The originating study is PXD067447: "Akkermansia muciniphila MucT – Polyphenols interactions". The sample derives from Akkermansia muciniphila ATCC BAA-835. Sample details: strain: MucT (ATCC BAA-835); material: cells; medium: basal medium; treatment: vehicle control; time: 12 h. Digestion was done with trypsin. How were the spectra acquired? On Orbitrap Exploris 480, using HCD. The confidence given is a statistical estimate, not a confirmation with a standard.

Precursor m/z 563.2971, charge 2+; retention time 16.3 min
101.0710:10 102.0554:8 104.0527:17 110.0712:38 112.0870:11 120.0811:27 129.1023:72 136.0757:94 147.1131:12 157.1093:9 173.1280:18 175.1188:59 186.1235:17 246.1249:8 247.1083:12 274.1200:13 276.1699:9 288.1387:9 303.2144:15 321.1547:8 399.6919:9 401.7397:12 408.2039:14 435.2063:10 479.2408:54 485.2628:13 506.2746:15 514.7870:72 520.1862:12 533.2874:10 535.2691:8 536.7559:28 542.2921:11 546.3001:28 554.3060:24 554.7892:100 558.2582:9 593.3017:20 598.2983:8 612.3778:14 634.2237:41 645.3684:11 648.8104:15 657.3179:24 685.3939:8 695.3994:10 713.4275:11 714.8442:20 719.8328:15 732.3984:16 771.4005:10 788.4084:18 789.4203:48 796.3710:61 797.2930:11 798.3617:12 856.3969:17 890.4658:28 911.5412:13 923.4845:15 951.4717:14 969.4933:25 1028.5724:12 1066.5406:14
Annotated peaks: y1 at 175.1188 | y7 at 856.3969 | b6 at 685.3939 | b7 at 788.4084 | b8 at 951.4717 | y1-18 at 157.1093 | y2-17 at 321.1547 | imm R-17 at 112.0870 | imm Y at 136.0757
Possible peptides:
1. RLTSINCYR 0.99
Modifications: none | Molecular formula: C47H80N16O14S | Intensity explained: 17% | From protein: Small ribosomal subunit protein uS13 (rpsM, B2UNG5) | Protein positions: 81-89 | Neutral mass: 1124.580 Da | Order not shown by the fragments: R1-L2, T3-N6